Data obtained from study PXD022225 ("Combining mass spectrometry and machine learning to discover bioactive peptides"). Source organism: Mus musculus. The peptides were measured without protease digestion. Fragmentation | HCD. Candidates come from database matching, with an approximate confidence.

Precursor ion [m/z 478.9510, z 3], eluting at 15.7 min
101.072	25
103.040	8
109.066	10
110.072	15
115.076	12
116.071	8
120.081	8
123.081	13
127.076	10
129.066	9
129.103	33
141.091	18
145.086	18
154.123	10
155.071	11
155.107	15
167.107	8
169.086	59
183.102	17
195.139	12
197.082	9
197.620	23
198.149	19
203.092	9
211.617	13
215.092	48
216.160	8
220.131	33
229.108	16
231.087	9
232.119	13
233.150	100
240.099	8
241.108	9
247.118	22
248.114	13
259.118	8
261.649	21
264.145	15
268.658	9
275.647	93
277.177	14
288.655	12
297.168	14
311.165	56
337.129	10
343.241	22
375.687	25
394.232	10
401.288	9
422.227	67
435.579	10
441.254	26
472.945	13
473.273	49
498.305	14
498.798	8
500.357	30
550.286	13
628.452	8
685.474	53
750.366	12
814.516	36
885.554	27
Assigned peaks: 401.288 (y3 +RLL), 500.357 (y4 +V), 628.452 (y5 +K), 685.474 (y6 +G), 343.241 (y6++), 814.516 (y7 +E), 885.554 (y8 +A), 422.227 (b4), 211.617 (b4++), 550.286 (b5 +Q), 275.647 (b5++), 311.165 (b6++ +A), 750.366 (b7 +E), 375.687 (b7++), 498.305 (y9-H2O++), 498.798 (y9-NH3++), 394.232 (a4), 472.945 (precursor-H2O+++), 473.273 (precursor-NH3+++), 101.072 (Q immonium), 110.072 (H immonium)
Assignment: GRAHQAEGKVRLL
Estimated probability: 99%
Monoisotopic mass: 1433.8215 Da | Error: +6.7 ppm | Matched intensity: 44% | Bonds covered: 7 of 12 | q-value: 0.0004 | Taxon: Mus musculus | Observed mass: 1433.831 Da